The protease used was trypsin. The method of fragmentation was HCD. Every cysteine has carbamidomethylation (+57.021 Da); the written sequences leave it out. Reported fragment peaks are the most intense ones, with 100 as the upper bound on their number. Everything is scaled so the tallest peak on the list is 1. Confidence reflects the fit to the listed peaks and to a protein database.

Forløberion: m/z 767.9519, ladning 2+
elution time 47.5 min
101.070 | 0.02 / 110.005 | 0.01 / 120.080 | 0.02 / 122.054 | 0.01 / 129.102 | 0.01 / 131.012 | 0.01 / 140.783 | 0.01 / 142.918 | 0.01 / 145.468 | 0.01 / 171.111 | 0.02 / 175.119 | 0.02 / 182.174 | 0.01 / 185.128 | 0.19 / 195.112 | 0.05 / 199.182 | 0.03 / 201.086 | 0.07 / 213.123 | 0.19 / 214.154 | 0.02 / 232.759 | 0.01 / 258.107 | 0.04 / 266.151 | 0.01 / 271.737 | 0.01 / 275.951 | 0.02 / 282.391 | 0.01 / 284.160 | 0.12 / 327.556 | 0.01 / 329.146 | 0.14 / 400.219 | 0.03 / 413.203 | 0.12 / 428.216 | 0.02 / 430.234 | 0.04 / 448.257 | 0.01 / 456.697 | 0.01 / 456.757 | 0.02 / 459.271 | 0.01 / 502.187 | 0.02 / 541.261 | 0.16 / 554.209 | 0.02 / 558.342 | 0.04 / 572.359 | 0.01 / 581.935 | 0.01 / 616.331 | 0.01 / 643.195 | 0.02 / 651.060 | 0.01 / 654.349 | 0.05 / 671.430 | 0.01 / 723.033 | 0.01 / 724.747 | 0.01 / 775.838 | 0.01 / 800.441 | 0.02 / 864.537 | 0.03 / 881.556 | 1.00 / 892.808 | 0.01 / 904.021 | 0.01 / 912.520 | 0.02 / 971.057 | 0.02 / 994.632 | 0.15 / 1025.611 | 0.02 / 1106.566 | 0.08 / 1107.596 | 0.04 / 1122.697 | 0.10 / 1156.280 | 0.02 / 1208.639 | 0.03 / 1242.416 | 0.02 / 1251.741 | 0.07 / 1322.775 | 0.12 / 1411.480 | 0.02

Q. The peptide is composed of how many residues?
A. The peptide is 14 residues long.

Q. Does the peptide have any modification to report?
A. Yes. The peptide carries the following: acetylation on the N-terminus.

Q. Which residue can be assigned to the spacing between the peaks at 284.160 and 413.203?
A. The two peaks differ by 129.043; this matches glutamate (E), residue mass 129.043.

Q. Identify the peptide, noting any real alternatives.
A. [+42.0106]-AVAEQIPLLVQGVR
Probability correct: 99%

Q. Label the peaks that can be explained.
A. Q immonium = 101.070 | int(VA) = 171.111 | y1 = 175.119 | a2 = 185.128 | b2-H2O = 195.112 | int(AE) = 201.086 | b2 = 213.123 | int(EQ) = 258.107 | b3-H2O = 266.151 | b3 = 284.160 | int(AEQ) = 329.146 | b4 = 413.203 | int(VAEQ) = 428.216 | y4 = 459.271 | b5 = 541.261 | y5 = 558.342 | b6 = 654.349 | y8-NH3 = 864.537 | y8 = 881.556 | y9 = 994.632 | y10 = 1122.697 | y11 = 1251.741 | y12 = 1322.775

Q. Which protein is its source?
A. Talin-1 (TLN1, Q9Y490), residues 958 to 971.

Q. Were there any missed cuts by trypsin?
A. None present.

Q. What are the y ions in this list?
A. y1, y4, y5, y8, y9, y10, y11 and y12.